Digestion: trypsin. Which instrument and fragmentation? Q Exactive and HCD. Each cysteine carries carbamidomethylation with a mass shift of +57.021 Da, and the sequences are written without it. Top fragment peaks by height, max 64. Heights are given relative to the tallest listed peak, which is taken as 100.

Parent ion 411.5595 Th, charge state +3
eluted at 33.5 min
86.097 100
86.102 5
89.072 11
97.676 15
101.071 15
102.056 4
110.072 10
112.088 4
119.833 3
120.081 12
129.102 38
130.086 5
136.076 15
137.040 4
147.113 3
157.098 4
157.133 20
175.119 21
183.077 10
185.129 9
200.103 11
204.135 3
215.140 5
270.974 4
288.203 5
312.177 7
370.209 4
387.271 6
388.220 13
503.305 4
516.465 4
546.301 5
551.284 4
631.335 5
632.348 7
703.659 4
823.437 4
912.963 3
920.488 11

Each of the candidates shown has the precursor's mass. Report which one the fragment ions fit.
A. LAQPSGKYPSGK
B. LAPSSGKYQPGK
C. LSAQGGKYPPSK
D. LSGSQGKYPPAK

LAQPSGKYPSGK, option A. b and y ions with a match: 7 for A, 3 for B, 1 for C and 1 for D.

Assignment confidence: very high, 99%
Labelled peaks: 86.097 = immonium L/I, 129.102 = y1-H2O, 157.133 = a2, 101.071 = immonium Q, 136.076 = immonium Y, 388.220 = y4, 920.488 = y9, 200.103 = internal-AQ, 185.129 = b2, 130.086 = y1-NH3, 551.284 = y5, 823.437 = y8, 370.209 = y4-H2O, 204.135 = y2, 147.113 = y1